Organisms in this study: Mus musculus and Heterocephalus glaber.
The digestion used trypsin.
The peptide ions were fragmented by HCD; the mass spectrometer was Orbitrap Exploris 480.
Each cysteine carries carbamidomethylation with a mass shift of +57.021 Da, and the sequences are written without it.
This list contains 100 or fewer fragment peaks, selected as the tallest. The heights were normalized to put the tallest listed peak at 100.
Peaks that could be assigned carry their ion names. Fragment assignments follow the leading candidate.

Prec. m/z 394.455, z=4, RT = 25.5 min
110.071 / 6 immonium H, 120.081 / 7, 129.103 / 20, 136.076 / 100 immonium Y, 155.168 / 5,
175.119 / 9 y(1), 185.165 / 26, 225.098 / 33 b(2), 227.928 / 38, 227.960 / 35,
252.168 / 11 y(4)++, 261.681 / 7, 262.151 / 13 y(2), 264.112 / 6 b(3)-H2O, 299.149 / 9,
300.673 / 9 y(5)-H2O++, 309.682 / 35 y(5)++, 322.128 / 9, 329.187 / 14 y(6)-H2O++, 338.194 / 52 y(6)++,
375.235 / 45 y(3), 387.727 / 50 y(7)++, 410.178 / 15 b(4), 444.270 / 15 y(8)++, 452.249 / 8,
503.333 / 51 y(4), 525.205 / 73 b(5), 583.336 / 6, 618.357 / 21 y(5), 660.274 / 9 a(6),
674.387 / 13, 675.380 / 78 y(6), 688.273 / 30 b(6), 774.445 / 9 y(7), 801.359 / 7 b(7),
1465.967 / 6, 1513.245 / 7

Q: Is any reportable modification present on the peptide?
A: Yes. On the peptide: deamidation on N10.

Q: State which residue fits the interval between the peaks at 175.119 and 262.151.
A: Spacing 87.032 -> serine (S), residue mass 87.032.

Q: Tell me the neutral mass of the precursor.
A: M = (m/z − 1.00728) × 4 = 1573.791 Da.

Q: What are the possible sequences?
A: SHGQDYLVGN[+0.9840]KLSR
Conf.: 0.99

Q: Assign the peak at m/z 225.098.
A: At m/z 225.098 the ion is b(2), which denotes the first 2 residues (SH), charge 1+.

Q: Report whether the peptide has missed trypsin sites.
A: 1 left uncut: after K11.

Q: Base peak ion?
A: It is immonium Y at m/z 136.076: the immonium ion of tyrosine.

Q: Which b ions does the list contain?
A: b2, b4, b5, b6 and b7.